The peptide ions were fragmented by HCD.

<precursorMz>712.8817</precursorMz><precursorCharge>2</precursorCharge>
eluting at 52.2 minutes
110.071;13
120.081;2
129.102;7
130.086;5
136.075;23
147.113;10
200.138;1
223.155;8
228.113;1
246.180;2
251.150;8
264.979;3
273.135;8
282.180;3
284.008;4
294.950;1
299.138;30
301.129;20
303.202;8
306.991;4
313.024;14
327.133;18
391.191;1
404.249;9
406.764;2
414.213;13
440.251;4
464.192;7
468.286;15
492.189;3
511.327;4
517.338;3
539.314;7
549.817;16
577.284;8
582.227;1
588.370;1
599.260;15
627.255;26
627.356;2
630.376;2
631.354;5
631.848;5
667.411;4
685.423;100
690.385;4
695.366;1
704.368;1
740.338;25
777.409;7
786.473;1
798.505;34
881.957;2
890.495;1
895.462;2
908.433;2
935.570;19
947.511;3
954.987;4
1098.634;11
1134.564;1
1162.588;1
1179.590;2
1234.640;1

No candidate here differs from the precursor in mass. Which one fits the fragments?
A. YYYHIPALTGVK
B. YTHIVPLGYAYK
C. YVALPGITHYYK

Selected: A, YYYHIPALTGVK. Matched b and y ions by option: 18 for A, 2 for B and 2 for C.

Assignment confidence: 99%
Interpreted peaks: y7 at 685.423; y8 at 798.505; a2 at 299.138; b4 at 627.255; b5 at 740.338; imm Y at 136.075; internal YH at 301.129; y9 at 935.570; b2 at 327.133; y10 2+ at 549.817; y9 2+ at 468.286; a4 at 599.260; imm H at 110.071; internal YHI at 414.213; y10 at 1098.634; y1 at 147.113; y4 at 404.249; internal HI at 251.150; internal HI-CO at 223.155; internal YH-CO at 273.135; y3 at 303.202; internal YYH at 464.192; y1-H2O at 129.102; internal PALTGV at 539.314; y1-NH3 at 130.086; y11 2+ at 631.354; y7-H2O at 667.411; internal PALTG at 440.251; internal IPA at 282.180; y5 at 517.338; y2 at 246.180; b7 at 908.433; b10 at 1179.590; y6 at 588.370; precursor-NH3 2+ at 704.368